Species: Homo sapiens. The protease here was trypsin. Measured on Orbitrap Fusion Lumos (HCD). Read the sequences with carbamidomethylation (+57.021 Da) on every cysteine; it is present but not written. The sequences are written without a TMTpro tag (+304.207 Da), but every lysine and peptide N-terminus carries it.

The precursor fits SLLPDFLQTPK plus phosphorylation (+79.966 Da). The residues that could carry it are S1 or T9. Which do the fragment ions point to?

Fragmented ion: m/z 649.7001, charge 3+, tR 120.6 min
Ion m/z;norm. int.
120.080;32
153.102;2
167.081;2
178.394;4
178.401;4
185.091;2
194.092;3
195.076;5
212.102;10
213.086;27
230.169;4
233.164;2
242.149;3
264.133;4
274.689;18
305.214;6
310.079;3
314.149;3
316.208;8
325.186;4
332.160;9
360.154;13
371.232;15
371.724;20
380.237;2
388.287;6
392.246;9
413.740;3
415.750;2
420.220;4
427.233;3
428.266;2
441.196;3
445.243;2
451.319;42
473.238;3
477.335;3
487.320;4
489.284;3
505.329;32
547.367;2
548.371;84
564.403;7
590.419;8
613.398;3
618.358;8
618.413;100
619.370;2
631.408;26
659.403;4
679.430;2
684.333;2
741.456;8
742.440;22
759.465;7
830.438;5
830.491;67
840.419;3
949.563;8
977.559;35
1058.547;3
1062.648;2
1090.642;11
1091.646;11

site: T9 | peptide: SLLPDFLQT(+79.97)PK. With the modification on T9 there is a fit to b3 at 618.413, b5 at 830.491 and b6 at 977.559; with it on S1 there is not.

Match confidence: 0.99
Fragment annotation:
ion	m/z
imm F	120.080
PD-CO internal	185.091
PD internal	213.086
LQ internal	242.149
y2^2	274.689
intact tag	305.214
QT(+79.97) internal	310.079
y3-H3PO4^2	316.208
PDF internal	360.154
y4-H3PO4^2	380.237
b1	392.246
y4-H2O^2	420.220
y1	451.319
LPDF internal	473.238
a2	477.335
b2-H2O	487.320
b2	505.329
y2	548.371
a3	590.419
b3	618.413
y3-H3PO4	631.408
y4-H3PO4	759.465
b5	830.491
y4-NH3	840.419
a6	949.563
b6	977.559
a7	1062.648
b7	1090.642
b7 M+1	1091.646